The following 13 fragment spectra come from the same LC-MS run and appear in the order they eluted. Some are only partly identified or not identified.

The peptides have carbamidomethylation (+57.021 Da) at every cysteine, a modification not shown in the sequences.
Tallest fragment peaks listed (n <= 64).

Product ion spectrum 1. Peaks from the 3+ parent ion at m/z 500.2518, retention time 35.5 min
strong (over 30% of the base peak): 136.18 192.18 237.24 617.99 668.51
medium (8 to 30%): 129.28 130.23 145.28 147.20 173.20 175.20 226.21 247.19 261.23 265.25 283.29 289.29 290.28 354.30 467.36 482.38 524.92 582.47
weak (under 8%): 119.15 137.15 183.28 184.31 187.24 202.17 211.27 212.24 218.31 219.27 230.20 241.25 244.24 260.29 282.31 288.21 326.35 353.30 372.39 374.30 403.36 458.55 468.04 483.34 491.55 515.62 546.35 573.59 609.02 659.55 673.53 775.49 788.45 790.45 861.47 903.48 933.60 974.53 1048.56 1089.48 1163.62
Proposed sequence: YTADDGTSK[+14.0157]TALNK 85%; alternatively none of these 15%
Order not shown by the fragments: G6-T7, S8-K9, T10-A11
Explained peaks: 136.18 imm. Y; 617.99 y12++; 237.24 a2+; 668.51 y13++; 129.28 y1-H2O+; 524.92 y10++; 582.47 y11++; 147.20 y1+; 467.36 y9++; 261.23 y2+; 265.25 b2+; 226.21 b4++; 247.19 b2-H2O+; 244.24 y2-NH3+; 933.60 y9+; 775.49 y7+; 1048.56 y10+; 546.35 y5+; 1163.62 y11+; 374.30 y3+

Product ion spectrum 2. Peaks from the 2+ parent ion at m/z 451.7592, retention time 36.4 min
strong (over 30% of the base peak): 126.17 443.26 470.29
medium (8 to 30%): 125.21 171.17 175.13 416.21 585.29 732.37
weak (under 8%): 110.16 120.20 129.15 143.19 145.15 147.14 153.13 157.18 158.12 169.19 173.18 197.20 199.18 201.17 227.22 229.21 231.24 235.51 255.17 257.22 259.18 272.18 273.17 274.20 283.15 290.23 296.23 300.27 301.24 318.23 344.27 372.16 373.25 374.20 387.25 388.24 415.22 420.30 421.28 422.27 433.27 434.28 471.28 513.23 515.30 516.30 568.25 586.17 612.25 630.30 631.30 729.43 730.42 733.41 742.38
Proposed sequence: [+42.0106]-KFDPVVR 90%
Order not shown by the fragments: P4-V5
Explained peaks: 470.29 y4+; 732.37 y6+; 585.29 y5+; 175.13 y1+; 171.17 b1+; 416.21 b3-NH3+; 433.27 b3+; 471.28 y4+ isotope; 143.19 a1+; 612.25 b5-NH3+; 274.20 y2+; 415.22 b3-H2O+; 733.41 y6+ isotope; 158.12 y1-NH3+; 434.28 b3+ isotope; 301.24 b2-NH3+; 318.23 b2+; 568.25 y5-NH3+; 586.17 y5+ isotope

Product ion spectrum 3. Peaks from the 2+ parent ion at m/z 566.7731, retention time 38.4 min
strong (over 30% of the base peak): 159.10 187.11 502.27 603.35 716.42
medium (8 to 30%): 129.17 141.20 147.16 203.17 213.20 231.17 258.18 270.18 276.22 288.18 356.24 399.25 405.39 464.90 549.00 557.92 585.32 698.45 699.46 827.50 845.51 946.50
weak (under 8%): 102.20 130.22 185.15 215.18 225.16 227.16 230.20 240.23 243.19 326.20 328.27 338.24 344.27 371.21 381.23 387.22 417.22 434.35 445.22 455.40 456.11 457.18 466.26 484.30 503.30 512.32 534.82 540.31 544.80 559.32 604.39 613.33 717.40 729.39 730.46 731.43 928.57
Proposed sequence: GETQ[+0.9840]LTPEEK 99%
Order not shown by the fragments: G1-E2
Explained peaks: 502.27 y4+; 603.35 y5+; 716.42 y6+; 187.11 b2+; 159.10 a2+; 946.50 y8+; 845.51 y7+; 276.22 y2+; 270.18 b3-H2O+; 288.18 b3+; 399.25 b4-H2O+; 557.92 parent-H2O++; 698.45 y6-H2O+; 258.18 y2-H2O+; 147.16 y1+; 464.90 y8-H2O++; 405.39 y3+; 585.32 y5-H2O+; 129.17 y1-H2O+; 827.50 y7-H2O+; 484.30 y4-H2O+; 503.30 y4+ isotope; 613.33 b6-H2O+; 928.57 y8-H2O+; 512.32 b5-H2O+; 717.40 y6+ isotope; 417.22 b4+; 387.22 y3-H2O+; 604.39 y5+ isotope

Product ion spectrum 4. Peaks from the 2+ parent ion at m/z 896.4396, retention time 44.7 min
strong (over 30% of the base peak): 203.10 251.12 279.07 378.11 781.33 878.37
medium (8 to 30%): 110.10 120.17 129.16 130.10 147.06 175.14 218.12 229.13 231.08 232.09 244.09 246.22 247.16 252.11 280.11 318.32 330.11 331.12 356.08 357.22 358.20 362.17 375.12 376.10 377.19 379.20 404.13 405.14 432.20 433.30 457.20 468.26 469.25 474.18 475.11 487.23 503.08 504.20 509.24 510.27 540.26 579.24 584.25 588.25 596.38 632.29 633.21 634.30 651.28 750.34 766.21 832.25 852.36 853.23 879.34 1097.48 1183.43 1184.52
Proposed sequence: FMVMVSSNNGQQHIAK as its M+1 isotope 60%; alternatively FMVMVSSNN[+0.9840]GQQHIAK 35%
The extra dalton could be deamidation or an isotope peak.
Explained peaks under the best match: 279.07 b2+; 378.11 b3+; 251.12 a2+; 781.33 y7+; 878.37 b8-H2O+ or y8-NH3+; 468.26 y4+; 147.06 y1+; 218.12 y2+; 129.16 y1-H2O+; 110.10 imm. H; 509.24 b4+; 1183.43 y11+; 579.24 y5-NH3+; 596.38 y5+

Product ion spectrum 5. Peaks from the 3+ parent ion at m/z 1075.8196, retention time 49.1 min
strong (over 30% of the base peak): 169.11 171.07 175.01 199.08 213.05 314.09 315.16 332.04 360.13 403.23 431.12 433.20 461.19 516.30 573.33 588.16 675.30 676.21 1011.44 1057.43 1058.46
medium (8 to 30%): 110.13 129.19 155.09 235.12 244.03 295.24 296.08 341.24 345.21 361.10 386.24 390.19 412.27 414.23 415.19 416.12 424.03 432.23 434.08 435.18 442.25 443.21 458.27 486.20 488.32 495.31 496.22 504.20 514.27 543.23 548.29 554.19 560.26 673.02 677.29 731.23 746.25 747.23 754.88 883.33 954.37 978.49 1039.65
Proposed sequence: TPDFAPSQTAEGDLHYGHGEAGTHAPGMSQR as its M+3 isotope 90%
Order not shown by the fragments: T1-P2, A5-E11, D13-T23, P26-M28, S29-Q30
Explained peaks: 1011.44 y19++; 314.09 b3+; 675.30 y6+; 175.01 y1+; 171.07 a2+; 199.08 b2+; 461.19 b4+; 747.23 b22+++ or y15++; 110.13 imm. H; 746.25 y7+; 296.08 b3-H2O+; 1039.65 y20++; 443.21 b4-H2O+; 514.27 b5-H2O+; 560.26 y5-H2O+; 390.19 y3+; 883.33 y8+; 442.25 y8++; 504.20 y4-NH3+ or a5+

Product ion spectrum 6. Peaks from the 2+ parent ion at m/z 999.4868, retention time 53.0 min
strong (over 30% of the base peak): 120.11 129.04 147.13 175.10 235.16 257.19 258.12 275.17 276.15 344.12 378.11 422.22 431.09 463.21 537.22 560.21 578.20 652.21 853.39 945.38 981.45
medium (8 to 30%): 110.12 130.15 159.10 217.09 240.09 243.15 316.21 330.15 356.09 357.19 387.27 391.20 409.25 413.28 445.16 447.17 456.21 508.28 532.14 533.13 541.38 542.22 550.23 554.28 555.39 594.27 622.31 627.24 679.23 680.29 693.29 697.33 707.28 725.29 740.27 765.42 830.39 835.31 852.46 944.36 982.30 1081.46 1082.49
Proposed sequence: LEDTGWTIHNHANVFSR as its M+1 isotope 99%
Order not shown by the fragments: L1-E2, D3-I8, F15-S16
Explained peaks: 120.11 imm. F; 175.10 y1+; 944.36 y8+; 159.10 imm. W; 330.15 a3+; 830.39 y7+; 391.20 y3-H2O+; 508.28 y4+; 409.25 y3+; 1081.46 y9+; 622.31 y5+; 541.38 y9++; 693.29 y6+; 243.15 b2+; 110.12 imm. H

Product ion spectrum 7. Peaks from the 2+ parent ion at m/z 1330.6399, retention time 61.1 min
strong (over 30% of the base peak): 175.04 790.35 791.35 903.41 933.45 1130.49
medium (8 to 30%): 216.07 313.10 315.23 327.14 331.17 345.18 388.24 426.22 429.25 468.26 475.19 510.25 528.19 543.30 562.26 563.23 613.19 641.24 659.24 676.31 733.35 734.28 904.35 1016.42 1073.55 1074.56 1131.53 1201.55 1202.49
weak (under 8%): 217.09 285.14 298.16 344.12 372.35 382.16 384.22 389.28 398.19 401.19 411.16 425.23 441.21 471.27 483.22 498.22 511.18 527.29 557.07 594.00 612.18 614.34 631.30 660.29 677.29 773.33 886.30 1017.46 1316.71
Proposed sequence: SQQ[+0.9840]SGGLGGSGGLGGGSNAGGLLGGNSSGGVR 45%; alternatively SQ[+0.9840]QSGGLGGSGGLGGGSNAGGLLGGNSSGGVR 35%; alternatively SQQSGGLGGSGGLGGGSNAGGLLGGN[+0.9840]SSGGVR 5%; alternatively SQQSGGLGGSGGLGGGSN[+0.9840]AGGLLGGNSSGGVR 5%
The doubt is over which residue is modified.
Source protein: Uncharacterized protein (SPN3US_0078, G5DEH1)
Explained peaks under the best match: 790.35 y9+; 791.35 y9+ isotope; 903.41 y10+; 175.04 y1+; 1130.49 y13+; 475.19 y5+; 1131.53 y13+ isotope; 562.26 y6+; 733.35 y8+; 388.24 y4+; 216.07 b2+; 904.35 y10+ isotope; 641.24 b7-H2O+; 1073.55 y12+; 659.24 b7+; 331.17 y3+; 327.14 b3-H2O+; 528.19 b6-H2O+; 676.31 y7+; 345.18 b3+; 1201.55 b15+ or y14+; 313.10 y3-H2O+; 1016.42 y11+; 1017.46 y11+ isotope; 471.27 b5-H2O+; 389.28 y4+ isotope; 631.30 a7+; 660.29 b7+ isotope

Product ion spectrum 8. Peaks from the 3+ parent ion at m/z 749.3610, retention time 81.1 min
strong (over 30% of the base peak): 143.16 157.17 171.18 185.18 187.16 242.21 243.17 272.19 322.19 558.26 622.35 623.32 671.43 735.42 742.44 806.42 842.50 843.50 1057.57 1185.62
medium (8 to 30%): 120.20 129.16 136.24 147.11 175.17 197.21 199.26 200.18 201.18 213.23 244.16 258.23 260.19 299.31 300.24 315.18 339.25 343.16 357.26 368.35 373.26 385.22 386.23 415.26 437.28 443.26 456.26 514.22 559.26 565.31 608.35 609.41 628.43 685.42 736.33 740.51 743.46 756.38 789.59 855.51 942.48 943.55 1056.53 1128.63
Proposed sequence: GDVLADGPSTDLGELALGQN[+0.9840]M[+15.9949]R 95%
Order not shown by the fragments: G1-V3, D6-G7, P8-L15
Explained peaks: 622.35 y5+; 272.19 b3+; 322.19 y2+; 735.42 y6+; 806.42 y7+; 623.32 y5+ isotope; 157.17 y1-H2O+; 175.17 y1+; 385.22 b4+; 357.26 a4+; 565.31 y4+; 368.35 y6++; 456.26 b5+; 628.43 b7+; 756.38 b16++; 437.28 y3+; 736.33 y6+ isotope

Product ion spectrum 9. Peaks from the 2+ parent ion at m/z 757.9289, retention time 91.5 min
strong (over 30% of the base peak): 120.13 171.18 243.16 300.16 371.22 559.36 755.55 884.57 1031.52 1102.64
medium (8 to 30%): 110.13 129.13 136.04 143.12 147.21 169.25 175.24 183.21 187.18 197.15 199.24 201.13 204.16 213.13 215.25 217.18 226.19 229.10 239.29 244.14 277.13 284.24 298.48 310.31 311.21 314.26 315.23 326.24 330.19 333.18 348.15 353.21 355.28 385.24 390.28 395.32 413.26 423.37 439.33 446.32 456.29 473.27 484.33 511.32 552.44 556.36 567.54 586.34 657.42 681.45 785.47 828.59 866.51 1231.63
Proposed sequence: LGIQ[+0.9840]AFEPVLIEGK 99%
Order not shown by the fragments: L1-G2, P8-V9
Explained peaks: 755.55 y7+; 1031.52 y9+; 1102.64 y10+; 884.57 y8+; 559.36 y5+; 120.13 imm. F; 171.18 b2+; 446.32 y4+; 204.16 y2+; 333.18 y3+; 866.51 y8-H2O+; 284.24 b3+; 1231.63 y11+; 413.26 b4+; 315.23 y3-H2O+; 143.12 a2+; 129.13 y1-H2O+; 147.21 y1+; 385.24 a4+; 456.29 a5+; 484.33 b5+; 395.32 b4-H2O+; 187.18 y2-NH3+

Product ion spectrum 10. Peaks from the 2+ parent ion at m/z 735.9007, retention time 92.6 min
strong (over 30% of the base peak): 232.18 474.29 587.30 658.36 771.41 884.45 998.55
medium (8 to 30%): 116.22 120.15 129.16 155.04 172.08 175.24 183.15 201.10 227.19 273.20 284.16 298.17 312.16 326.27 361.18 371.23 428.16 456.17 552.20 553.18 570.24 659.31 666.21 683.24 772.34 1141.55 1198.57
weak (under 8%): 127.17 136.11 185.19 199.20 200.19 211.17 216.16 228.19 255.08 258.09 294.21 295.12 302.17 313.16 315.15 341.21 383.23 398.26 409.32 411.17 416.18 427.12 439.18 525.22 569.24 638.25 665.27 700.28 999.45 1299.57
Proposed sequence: GNTGE[+14.0157]NLLALLEGR 90%
Order not shown by the fragments: G1-N2, N6-L7
Explained peaks: 771.41 y7+; 658.36 y6+; 998.55 y9+; 587.30 y5+; 884.45 y8+ or b9+; 474.29 y4+; 232.18 y2+; 1198.57 y11+; 361.18 y3+; 172.08 b2+; 1141.55 y10+; 570.24 b6-NH3+; 175.24 y1+; 683.24 b7-NH3+; 312.16 b4-H2O+; 772.34 y7+ isotope; 155.04 b2-NH3+; 456.17 b5-NH3+; 273.20 b3+; 659.31 y6+ isotope; 999.45 y9+ isotope; 569.24 b6-H2O+; 700.28 b7+; 255.08 b3-H2O+; 1299.57 y12+; 302.17 a4+

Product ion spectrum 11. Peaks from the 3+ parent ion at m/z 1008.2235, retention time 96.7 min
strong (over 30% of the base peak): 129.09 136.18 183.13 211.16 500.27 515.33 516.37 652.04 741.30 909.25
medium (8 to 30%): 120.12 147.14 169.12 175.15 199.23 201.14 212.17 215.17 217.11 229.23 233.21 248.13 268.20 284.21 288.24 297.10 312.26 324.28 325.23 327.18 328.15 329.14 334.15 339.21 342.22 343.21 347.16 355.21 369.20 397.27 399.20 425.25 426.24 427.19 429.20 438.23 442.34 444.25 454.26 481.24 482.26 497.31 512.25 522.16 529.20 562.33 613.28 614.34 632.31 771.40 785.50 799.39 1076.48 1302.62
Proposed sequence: MTNPLLTSFSLPPFSAIKPEHVVPAVTK as its M+1 isotope 90%
Order not shown by the fragments: M1-T2, N3-P4, L5-T7, S8-L11, P13-K18, P19-V22, P24-V26
Explained peaks: 909.25 y17++; 515.33 y5+; 129.09 y1-H2O+; 516.37 y5+ isotope; 652.04 b12++; 329.14 b3-H2O+ or y3-H2O+; 248.13 y2+; 120.12 imm. F; 1076.48 y10+; 347.16 y3+ or b3+; 614.34 y6+; 444.25 b4+; 147.14 y1+; 233.21 b2+; 1302.62 b12+; 497.31 y5-H2O+; 771.40 b7+

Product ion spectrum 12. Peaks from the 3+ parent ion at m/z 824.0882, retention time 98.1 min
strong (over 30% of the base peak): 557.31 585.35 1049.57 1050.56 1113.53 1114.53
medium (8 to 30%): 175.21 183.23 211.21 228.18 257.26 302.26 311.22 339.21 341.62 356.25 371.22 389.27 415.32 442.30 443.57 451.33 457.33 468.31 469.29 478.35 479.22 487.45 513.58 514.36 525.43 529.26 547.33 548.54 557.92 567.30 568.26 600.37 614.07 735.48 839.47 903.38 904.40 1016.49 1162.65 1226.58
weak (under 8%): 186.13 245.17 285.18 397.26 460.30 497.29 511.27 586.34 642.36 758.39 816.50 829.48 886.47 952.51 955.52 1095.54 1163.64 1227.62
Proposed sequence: QGAVSAAPFGSASILPISW[+31.9898]M[+15.9949]YIR 90%
Order not shown by the fragments: Q1-G2, S5-A6, P8-F9, G10-S11, A12-I14, W19-M20, Y21-I22
Explained peaks: 1113.53 y8+; 1114.53 y8+ isotope; 585.35 b7+; 557.31 b13-H2O++ or y8++; 903.38 y6+; 567.30 b7-H2O+; 257.26 b3+; 175.21 y1+; 1226.58 y9+; 514.36 b6+; 487.45 b11++; 614.07 y9++ or b14-H2O++; 478.35 b11-H2O++; 356.25 b4+; 904.40 y6+ isotope; 451.33 y3+; 1016.49 y7+; 415.32 a5+ or b9++; 339.21 b4-NH3+; 586.34 b7+ isotope; 955.52 b11-H2O+; 829.48 b9+; 186.13 b2+; 1095.54 y8-H2O+; 497.29 b6-NH3+; 816.50 y5+

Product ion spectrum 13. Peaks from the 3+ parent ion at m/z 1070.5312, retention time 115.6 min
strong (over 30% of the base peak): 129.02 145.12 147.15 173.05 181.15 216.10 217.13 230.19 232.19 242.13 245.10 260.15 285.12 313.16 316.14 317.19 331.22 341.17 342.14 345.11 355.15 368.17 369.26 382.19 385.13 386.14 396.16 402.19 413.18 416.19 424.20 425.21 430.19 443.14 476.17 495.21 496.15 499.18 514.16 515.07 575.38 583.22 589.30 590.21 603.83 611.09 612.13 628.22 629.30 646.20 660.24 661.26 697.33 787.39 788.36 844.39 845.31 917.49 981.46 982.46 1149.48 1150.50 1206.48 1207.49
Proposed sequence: TAGSSGANPFACIAAGIASLWGPAHGGANE[+14.0157]AALK 35%; alternatively none of these 65%
Explained peaks: 844.39 y9+; 1206.48 y13+; 173.05 b2+; 1207.49 y13+ isotope; 129.02 y1-H2O+; 1149.48 y12+; 145.12 a2+; 147.15 y1+; 646.20 b8+; 260.15 y2+; 1150.50 y12+ isotope; 981.46 y10+; 331.22 y3+; 242.13 y2-H2O+; 402.19 y4+; 313.16 y3-H2O+; 787.39 y8+; 917.49 y19++

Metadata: Material from Salmonella phage SPN3US was analysed. Recorded for this sample: material: cells; medium: M9CA medium with glucose. Enzymatic digestion was performed using trypsin. The instrument in this experiment was Orbitrap Fusion Lumos. Expect fragment mass errors of up to 0.5 m/z.